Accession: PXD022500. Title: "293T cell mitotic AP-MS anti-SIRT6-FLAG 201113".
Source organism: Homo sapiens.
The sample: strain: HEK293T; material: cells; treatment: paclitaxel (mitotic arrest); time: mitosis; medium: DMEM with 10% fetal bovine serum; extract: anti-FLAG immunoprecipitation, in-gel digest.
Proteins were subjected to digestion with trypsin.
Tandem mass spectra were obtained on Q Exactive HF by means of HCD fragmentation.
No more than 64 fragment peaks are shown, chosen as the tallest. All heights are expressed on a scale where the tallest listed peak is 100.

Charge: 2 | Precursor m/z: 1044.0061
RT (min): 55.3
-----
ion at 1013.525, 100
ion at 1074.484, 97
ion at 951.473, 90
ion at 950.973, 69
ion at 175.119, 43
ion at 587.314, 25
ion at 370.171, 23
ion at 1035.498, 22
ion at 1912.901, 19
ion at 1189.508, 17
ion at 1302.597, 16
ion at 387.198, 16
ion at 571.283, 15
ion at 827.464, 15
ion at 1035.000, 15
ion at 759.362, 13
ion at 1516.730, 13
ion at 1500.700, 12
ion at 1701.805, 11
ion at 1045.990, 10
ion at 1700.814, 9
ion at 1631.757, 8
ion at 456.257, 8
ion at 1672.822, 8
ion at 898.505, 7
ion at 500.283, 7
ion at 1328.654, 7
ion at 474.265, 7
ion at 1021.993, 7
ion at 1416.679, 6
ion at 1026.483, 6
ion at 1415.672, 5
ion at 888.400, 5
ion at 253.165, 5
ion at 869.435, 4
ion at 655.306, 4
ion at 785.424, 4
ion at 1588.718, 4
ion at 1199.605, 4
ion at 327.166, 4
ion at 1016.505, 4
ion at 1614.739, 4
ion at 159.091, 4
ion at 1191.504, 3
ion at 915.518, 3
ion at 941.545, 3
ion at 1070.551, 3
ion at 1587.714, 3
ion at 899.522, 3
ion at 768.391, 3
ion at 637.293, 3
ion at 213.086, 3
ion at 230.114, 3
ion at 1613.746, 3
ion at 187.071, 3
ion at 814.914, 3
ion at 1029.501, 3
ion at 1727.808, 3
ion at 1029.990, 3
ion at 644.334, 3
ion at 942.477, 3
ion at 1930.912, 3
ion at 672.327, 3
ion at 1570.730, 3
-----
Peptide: GELRDTILDWED(+57.02)SLPDR - 0.90
PTMs: carbamidomethylation on D12 | Calculated mass: 2085.9967 Da | Bond coverage: 13 of 16 | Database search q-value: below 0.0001 | Source protein: NAD-dependent protein deacylase sirtuin-6 (SIRT6, Q8N6T7) | Protein positions: 179-195 | Protein's organism: Homo sapiens | Measured neutral mass: 2085.998 Da
Fragment matches:
* 1013.525 = b9
* 1074.484 = y8
* 951.473 = y15^2+ 13C
* 950.973 = y15^2+
* 175.119 = y1
* 587.314 = y5
* 370.171 = y3-NH3
* 1035.498 = precursor-NH3^2+
* 1912.901 = b16
* 1189.508 = y9
* 1302.597 = y10
* 387.198 = y3
* 571.283 = b5
* 1035.000 = precursor-H2O^2+
* 759.362 = y6
* 1516.730 = y12
* 1500.700 = b12
* 1701.805 = b14 13C
* 1700.814 = b14
* 1631.757 = y13
* 456.257 = b4
* 1672.822 = a14
* 898.505 = b8
* 500.283 = y4
* 1328.654 = b11
* 1416.679 = y11 13C
* 1415.672 = y11
* 888.400 = y7
* 655.306 = b6-NH3
* 785.424 = b7
* 1588.718 = b13 13C
* 1199.605 = b10
* 1614.739 = y13-NH3
* 159.091 = imm W
* 1587.714 = b13
* 768.391 = b7-NH3
* 213.086 = int PD
* 1613.746 = y13-H2O
* 187.071 = b2
* 644.334 = a6
* 672.327 = b6